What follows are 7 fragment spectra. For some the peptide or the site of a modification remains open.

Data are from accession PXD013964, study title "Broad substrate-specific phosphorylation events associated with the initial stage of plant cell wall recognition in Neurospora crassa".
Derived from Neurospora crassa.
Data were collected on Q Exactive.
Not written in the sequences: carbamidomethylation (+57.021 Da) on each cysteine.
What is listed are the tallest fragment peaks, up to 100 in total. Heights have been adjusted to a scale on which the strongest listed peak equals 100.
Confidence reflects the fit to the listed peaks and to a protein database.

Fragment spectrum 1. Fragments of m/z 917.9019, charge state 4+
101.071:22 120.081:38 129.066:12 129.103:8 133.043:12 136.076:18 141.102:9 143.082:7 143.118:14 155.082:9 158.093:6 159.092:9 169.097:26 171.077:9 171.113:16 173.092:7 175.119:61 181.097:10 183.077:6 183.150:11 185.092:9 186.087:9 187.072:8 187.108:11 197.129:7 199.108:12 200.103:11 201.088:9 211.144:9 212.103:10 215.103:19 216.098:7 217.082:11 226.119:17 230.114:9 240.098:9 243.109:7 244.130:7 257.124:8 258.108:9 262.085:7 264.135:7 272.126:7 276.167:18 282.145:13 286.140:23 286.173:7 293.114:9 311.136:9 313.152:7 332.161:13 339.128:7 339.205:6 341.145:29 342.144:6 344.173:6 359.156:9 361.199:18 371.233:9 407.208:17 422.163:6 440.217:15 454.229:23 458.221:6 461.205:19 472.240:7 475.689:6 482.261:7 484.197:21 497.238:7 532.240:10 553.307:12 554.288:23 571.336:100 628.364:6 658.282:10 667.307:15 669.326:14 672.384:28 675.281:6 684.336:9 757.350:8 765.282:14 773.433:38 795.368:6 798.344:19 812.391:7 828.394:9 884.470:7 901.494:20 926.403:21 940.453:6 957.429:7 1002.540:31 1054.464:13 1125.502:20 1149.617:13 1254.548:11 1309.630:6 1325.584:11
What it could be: no confident match

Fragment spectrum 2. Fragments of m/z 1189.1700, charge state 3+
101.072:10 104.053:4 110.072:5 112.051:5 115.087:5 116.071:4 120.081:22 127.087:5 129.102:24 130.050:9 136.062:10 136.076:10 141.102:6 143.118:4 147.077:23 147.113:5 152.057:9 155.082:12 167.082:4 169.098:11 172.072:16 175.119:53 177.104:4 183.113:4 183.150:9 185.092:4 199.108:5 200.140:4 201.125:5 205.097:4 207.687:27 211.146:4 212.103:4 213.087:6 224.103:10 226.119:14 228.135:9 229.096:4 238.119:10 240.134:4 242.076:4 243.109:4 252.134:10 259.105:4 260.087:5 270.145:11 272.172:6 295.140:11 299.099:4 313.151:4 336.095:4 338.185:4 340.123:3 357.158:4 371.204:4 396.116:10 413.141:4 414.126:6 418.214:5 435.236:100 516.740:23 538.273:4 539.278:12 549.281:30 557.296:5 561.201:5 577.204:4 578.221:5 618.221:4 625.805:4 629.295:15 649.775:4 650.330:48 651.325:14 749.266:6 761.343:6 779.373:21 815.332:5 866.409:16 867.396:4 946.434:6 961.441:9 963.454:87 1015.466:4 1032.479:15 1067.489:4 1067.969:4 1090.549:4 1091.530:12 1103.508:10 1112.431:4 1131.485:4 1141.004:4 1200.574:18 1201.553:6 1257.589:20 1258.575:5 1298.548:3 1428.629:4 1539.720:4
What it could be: unassigned

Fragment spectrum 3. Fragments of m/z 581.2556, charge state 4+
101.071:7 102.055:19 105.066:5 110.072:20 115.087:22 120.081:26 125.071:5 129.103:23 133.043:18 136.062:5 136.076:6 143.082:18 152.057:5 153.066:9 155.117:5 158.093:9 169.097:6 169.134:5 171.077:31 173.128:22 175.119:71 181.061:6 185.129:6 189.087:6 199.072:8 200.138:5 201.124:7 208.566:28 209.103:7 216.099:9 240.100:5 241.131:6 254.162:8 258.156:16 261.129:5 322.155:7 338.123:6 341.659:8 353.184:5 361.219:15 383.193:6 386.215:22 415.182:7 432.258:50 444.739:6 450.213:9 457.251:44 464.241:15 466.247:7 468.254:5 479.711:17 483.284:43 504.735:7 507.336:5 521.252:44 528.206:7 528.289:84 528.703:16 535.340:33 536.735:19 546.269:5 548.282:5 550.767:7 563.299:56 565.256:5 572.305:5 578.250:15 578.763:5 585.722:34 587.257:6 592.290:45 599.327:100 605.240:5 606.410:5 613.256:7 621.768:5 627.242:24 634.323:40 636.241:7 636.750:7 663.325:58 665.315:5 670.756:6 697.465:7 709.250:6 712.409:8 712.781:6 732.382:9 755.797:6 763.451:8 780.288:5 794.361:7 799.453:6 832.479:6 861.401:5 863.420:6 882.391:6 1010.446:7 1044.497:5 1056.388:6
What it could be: {"TRS[Phospho]HM[Oxidation]AFENTSTSIAAAQM[Oxidation]R": "95%"}
Backbone bonds with an ion: 12 of 19
Fragment ions: 101.07 (Imm-Q) | 102.06 (Imm-E) | 110.07 (Imm-H) | 120.08 (Imm-F) | 153.07 (y2-17^2) | 158.09 (y1-17) | 175.12 (y1) | 241.13 (b2-17) | 258.16 (b2) | 261.13 (y4^2) | 322.16 (y2) | 341.66 (b6-98^2) | 386.22 (y3-64) | 450.21 (y3) | 457.25 (y4-64) | 464.24 (b4-98) | 479.71 (b8-98^2) | 521.25 (y4) | 528.29 (y5-64) | 528.70 (b8^2) | 536.74 (b9-98^2) | 565.26 (precursor-64^4) | 585.72 (b9^2) | 587.26 (b10-98^2) | 592.29 (y5) | 599.33 (y6-64) | 627.24 (b10-18^2) | 636.24 (b10^2) | 636.75 (b10^2+i) | 663.33 (y6) | 670.76 (b11-18^2) | 709.25 (b5) | 712.41 (y7-64) | 780.29 (b6) | 799.45 (y8-64) | 1056.39 (b8)

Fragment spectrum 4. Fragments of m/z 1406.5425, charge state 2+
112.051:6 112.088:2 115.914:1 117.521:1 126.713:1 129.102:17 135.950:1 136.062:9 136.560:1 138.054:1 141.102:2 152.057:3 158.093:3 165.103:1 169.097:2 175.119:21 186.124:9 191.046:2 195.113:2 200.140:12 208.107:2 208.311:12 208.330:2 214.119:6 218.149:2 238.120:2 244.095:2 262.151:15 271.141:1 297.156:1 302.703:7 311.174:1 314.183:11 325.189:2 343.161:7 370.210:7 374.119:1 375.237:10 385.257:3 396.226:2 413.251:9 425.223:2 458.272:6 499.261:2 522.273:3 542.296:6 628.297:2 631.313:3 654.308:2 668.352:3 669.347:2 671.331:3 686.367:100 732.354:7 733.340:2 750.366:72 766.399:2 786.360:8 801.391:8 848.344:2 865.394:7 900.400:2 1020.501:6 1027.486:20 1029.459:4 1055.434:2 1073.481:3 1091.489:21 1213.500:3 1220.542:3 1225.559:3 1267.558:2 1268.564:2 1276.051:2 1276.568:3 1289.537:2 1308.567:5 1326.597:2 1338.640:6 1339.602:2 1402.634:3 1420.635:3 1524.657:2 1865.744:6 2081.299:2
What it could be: {"AKNVEEDNES[Phospho]DLS[Phospho]EPEDPMM[Oxidation]LSR at M+1": "90%", "AKNVEEDNES[Phospho]DLS[Phospho]EPEDPM[Oxidation]MLSR at M+1": "5%"}
The peaks do not settle the modification site.
Backbone bonds with an ion: 16 of 22
Fragment ions, assuming the first: 112.09 (Imm-R-17) | 158.09 (y1-17) | 175.12 (y1) | 186.12 (internal NV-28) | 200.14 (b2) | 214.12 (internal NV) | 244.10 (internal NE) | 262.15 (y2) | 297.16 (b3-17) | 314.18 (b3) | 343.16 (internal NVE) | 374.12 (internal EED) | 375.24 (y3) | 385.26 (a4) | 396.23 (b4-17) | 413.25 (b4) | 458.27 (y4-64) | 522.27 (y4) | 542.30 (b5) | 654.31 (b6-17) | 671.33 (b6) | 686.37 (y6-64) | 732.35 (y6-18) | 733.34 (y6-17) | 750.37 (y6) | 786.36 (b7) | 801.39 (y7-64) | 865.39 (y7) | 900.40 (b8) | 1027.49 (y9-64) | 1029.46 (b9) | 1073.48 (y9-18) | 1091.49 (y9) | 1213.50 (b11-98) | 1220.54 (y10) | 1289.54 (y11-98) | 1326.60 (b12-98) | 1402.63 (y12-98)

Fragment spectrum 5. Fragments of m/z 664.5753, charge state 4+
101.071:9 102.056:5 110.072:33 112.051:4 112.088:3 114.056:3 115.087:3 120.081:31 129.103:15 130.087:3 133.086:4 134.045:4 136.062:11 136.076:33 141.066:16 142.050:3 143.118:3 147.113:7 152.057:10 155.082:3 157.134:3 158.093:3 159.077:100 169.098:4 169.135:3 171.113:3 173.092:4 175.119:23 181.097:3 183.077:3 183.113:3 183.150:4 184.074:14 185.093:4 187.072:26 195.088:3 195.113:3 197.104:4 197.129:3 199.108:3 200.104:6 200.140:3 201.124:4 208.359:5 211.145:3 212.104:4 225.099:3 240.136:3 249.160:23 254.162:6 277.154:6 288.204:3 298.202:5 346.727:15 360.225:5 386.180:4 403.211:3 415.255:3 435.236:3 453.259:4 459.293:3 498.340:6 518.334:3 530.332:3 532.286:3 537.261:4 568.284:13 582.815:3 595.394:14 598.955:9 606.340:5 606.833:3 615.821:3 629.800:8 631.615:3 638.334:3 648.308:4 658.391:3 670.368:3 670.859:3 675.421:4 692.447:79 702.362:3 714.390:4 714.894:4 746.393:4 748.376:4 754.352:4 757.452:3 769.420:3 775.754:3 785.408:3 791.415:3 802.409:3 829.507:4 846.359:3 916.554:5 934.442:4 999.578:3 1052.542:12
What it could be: not identified

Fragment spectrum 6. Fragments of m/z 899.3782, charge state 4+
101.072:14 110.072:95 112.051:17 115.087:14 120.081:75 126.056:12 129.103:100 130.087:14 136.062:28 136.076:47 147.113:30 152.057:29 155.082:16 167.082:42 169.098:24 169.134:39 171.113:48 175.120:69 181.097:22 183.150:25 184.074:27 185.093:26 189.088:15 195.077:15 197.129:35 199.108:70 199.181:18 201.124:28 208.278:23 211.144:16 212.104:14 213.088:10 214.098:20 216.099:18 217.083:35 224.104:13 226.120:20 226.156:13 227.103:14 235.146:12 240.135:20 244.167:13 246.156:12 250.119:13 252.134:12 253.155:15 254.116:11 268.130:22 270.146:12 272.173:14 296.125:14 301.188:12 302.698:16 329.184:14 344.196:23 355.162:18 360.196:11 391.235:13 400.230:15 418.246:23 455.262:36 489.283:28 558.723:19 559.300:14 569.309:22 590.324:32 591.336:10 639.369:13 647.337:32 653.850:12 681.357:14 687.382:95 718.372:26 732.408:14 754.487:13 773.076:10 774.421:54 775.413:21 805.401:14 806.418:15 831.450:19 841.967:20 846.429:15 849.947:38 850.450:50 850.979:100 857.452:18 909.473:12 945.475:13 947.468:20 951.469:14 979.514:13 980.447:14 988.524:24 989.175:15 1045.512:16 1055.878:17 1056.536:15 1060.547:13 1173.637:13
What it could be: no peptide assigned

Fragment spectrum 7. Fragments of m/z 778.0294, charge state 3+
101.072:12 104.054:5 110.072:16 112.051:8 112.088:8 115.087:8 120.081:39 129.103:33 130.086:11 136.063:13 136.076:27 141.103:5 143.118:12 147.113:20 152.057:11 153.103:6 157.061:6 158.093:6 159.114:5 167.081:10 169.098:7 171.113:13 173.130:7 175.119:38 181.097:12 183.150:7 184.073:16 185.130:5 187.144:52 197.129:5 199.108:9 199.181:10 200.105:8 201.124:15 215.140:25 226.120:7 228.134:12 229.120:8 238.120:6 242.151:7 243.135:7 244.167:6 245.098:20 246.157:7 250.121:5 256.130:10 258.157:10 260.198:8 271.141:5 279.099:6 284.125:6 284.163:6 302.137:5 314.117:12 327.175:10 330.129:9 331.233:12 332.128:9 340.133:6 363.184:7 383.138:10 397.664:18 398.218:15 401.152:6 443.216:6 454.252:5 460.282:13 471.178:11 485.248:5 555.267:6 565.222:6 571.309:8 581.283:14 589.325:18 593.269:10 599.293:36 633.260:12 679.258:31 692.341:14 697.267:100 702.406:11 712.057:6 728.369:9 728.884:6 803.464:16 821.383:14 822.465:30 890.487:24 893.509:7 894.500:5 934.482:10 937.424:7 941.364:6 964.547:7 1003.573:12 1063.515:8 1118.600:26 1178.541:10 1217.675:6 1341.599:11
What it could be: {"RTS[Phospho]ASNPM[Oxidation]SSVDLSTIEEALK": "85%", "RT[Phospho]SASNPM[Oxidation]SSVDLSTIEEALK": "10%"}
The peaks do not settle the modification site.
Backbone bonds with an ion: 15 of 20
Fragment ions, assuming the first: 104.05 (Imm-M) | 112.09 (Imm-R-17) | 129.10 (y1-18) | 130.09 (y1-17) | 147.11 (y1) | 243.14 (b5-98^2) | 258.16 (b2) | 260.20 (y2) | 284.13 (internal SVD-18) | 302.14 (internal SVD) | 314.12 (internal PM[Oxidation]S-18) | 327.18 (b3-98) | 330.13 (internal EEA) | 331.23 (y3) | 332.13 (internal PM[Oxidation]S) | 340.13 (b6-18^2) | 397.66 (b7^2) | 398.22 (b4-98) | 443.22 (internal IEEA) | 460.28 (y4) | 471.18 (b8^2) | 485.25 (b5-98) | 565.22 (b5-18) | 571.31 (y5-18) | 589.33 (y5) | 599.29 (b6-98) | 633.26 (internal PM[Oxidation]SSVD) | 679.26 (b6-18) | 697.27 (b6) | 702.41 (y6) | 803.46 (y7) | 890.49 (y8) | 941.36 (b8) | 1003.57 (y9) | 1118.60 (y10) | 1217.68 (y11)